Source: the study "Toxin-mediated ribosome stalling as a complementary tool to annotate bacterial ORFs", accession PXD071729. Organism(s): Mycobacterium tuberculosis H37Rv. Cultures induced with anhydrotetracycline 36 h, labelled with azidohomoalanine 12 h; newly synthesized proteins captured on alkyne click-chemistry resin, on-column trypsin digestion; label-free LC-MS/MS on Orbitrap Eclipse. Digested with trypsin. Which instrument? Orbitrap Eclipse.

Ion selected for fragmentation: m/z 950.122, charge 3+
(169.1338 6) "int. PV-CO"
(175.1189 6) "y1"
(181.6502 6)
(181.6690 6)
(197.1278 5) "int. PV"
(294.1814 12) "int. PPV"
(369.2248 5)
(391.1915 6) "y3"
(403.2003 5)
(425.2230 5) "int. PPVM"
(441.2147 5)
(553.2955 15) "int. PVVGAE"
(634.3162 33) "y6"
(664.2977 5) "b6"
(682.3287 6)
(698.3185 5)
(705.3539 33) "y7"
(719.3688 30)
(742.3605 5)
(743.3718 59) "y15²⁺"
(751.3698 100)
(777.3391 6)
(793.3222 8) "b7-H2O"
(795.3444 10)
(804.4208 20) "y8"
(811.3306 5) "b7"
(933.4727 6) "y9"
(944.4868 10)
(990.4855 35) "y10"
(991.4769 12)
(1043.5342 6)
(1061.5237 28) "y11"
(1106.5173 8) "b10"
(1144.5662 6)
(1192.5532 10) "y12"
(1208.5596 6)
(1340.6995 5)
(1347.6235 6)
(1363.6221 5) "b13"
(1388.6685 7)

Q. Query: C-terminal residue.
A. R, that is, arginine.

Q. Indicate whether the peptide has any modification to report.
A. Yes, the peptide bears oxidation on M7.

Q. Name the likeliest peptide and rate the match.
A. {"EYGVSQM(+15.99)PVVGAEPPVMAGEVAGSVSER": 0.98}

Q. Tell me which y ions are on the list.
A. y1, y3, y6, y7, y8, y9, y10, y11, y12 and y15.

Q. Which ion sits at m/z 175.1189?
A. It is y1 at m/z 175.1189: the last residue (R), charge 1+.

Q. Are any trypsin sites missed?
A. None.

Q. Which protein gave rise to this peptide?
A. Probable cystathionine beta-synthase Rv1077 (cbs, P9WP51), residues 362 to 389.